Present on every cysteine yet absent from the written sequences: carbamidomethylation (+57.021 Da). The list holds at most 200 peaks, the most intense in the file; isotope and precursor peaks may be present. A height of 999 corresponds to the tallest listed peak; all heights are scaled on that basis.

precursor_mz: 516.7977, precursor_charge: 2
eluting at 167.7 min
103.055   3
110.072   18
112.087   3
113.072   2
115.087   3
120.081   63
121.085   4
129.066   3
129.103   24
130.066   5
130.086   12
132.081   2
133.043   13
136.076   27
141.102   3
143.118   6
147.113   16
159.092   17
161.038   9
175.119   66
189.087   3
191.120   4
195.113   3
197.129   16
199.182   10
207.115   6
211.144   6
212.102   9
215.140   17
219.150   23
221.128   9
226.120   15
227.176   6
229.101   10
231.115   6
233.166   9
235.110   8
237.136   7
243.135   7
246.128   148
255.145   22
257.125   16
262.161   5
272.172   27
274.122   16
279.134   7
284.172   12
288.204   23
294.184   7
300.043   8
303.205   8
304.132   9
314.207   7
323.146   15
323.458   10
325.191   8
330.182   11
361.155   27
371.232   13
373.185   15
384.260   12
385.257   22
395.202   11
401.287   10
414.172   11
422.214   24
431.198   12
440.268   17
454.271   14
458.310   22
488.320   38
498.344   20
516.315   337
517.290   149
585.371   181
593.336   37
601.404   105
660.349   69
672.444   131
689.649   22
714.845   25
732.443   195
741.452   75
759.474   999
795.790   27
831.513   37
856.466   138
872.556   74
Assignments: R-NH3 immonium 112.087; a1 133.043; y1 175.119; internal-LL-CO 199.182; internal-LL 227.176; a2 246.128; b2 274.122; y2 288.204; internal-LSL 314.207; b3 361.155; y7-H2O^2 371.232; y3-NH3 384.260; y3 401.287; y4 488.320; y5 601.404; y6 672.444; y7 759.474; y8 872.556
Possible peptides: {"CLSALSLLR": "secure, 99%"}
Modified residues: only the fixed ones
Formula: C44H81N13O13S
Calculated mass: 1031.5798 Da
Precursor error: +1.1 ppm
Matched intensity: 46%
Organism: Toxoplasma gondii
Measured neutral mass: 1031.581 Da
Another precursor seems to contribute: EAVFSLLPR (2+), giving y2 272.172; y3 385.257; y4 498.344; y5 585.371; y6 732.443; y7 831.513

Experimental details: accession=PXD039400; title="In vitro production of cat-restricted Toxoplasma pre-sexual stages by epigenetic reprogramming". Species in the dataset: Homo sapiens and Toxoplasma gondii RH. Digestion of the proteins employed trypsin. The mass spectrometer used for acquisition was Q Exactive HF.